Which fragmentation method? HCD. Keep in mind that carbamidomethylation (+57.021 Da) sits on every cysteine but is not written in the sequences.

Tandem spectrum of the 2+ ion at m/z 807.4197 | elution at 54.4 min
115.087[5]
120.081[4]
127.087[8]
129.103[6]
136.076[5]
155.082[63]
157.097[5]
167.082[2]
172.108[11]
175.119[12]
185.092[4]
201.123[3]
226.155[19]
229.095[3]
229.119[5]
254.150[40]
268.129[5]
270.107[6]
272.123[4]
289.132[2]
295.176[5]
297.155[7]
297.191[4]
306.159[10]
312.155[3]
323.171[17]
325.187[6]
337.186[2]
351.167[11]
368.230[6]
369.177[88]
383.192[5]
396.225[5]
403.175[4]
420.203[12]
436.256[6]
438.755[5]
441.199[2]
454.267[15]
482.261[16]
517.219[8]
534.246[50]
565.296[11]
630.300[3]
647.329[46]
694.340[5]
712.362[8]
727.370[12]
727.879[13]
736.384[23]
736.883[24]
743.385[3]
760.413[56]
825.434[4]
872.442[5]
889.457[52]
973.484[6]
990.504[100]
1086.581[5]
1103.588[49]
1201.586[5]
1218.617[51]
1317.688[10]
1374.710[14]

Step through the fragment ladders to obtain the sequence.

Precursor neutral mass is 1612.825 Da (m/z 807.4197, charge state 2+).

Take water plus a proton (19.018) as the start and read the y series from the C-terminus:
y1 175.119: +156.101 = R
y2 306.159: +131.040 = M
y3 420.203: +114.044 = N
y4 534.246: +114.043 = N
y5 647.329: +113.083 = L/I
y6 760.413: +113.084 = L/I
y7 889.457: +129.044 = possibly E
y8 990.504: +101.047 = T
y9 1103.588: +113.084 = L/I
y10 1218.617: +115.029 = D
y11 1317.688: +99.071 = V
y12 1374.710: +57.022 = G
Intact peptide (MH+) less the final y ion: 239.12 = a stretch of undetermined residues

b fragments, read from the N-terminus, starting with one proton (1.007):
b? 297.155: +296.148 = a stretch of undetermined residues
b? 396.225: +99.070 = V

So far the sequence reads [gap 239.12]GVDLT[gap 129.044]LLNNMR, with masses in place of the unread parts. I and L are not distinguished.

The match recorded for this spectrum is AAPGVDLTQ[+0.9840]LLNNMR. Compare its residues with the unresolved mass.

- AAP: calculated 239.127, observed 239.12
- Q[+0.9840]: calculated 129.043, observed 129.044
The peptide's calculated mass is 1612.824 Da.

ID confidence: 99%
Annotated peaks: 175.119 is y1, 306.159 is y2, 420.203 is y3, 534.246 is y4, 647.329 is y5, 760.413 is y6, 889.457 is y7, 990.504 is y8, 1103.588 is y9, 1218.617 is y10, 1317.688 is y11, 1374.710 is y12, 736.384 is y13 2+, 297.155 is b4, 396.225 is b5, 289.132 is y2-NH3, 403.175 is y3-NH3, 517.219 is y4-NH3, 630.300 is y5-NH3, 743.385 is y6-NH3, 973.484 is y8-NH3, 1201.586 is y10-NH3, 727.370 is y13-H2O 2+, 115.087 is a2, 368.230 is a5, 127.087 is int PG-CO, 129.103 is int GV-CO, 155.082 is int PG, 157.097 is int GV, 201.123 is int DL-CO, 229.095 is int NN, 229.119 is int DL, 254.150 is int PGV, 272.123 is int GVD, 325.187 is int APGV, 369.177 is int PGVD, 482.261 is int PGVDL, 727.879 is y13-H2O 2+ M+1, 736.883 is y13 2+ M+1